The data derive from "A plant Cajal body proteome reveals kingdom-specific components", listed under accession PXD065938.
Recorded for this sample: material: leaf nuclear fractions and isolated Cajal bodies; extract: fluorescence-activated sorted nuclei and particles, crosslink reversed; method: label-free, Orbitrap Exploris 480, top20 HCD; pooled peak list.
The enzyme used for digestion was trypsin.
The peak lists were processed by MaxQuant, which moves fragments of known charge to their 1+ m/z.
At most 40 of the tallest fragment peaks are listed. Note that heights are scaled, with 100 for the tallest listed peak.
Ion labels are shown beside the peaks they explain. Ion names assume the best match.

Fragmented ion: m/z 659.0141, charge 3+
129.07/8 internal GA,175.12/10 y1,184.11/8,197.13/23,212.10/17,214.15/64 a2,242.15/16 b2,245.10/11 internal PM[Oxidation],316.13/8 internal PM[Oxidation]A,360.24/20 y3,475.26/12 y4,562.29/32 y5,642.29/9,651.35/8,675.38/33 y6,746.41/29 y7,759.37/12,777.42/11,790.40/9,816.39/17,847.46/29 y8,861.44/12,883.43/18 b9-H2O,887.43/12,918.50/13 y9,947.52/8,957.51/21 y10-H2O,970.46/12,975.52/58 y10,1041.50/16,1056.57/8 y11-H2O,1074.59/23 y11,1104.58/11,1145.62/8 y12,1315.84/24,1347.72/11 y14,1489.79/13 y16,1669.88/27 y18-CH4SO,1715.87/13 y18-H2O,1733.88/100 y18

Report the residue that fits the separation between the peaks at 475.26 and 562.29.
The difference is 87.03, which corresponds to serine (S), residue mass 87.03.

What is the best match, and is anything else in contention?
QIPM[Oxidation]AATTAVGATALSN[Deamidated]GKR
Probability correct: 0.95

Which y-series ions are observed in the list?
y1, y3, y4, y5, y6, y7, y8, y9, y10, y11, y12, y14, y16 and y18.

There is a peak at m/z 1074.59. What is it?
m/z: 1074.59 | Ion: y11 | Description: the last 11 residues (VGATALSNGKR), charge 1+

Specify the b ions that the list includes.
b2.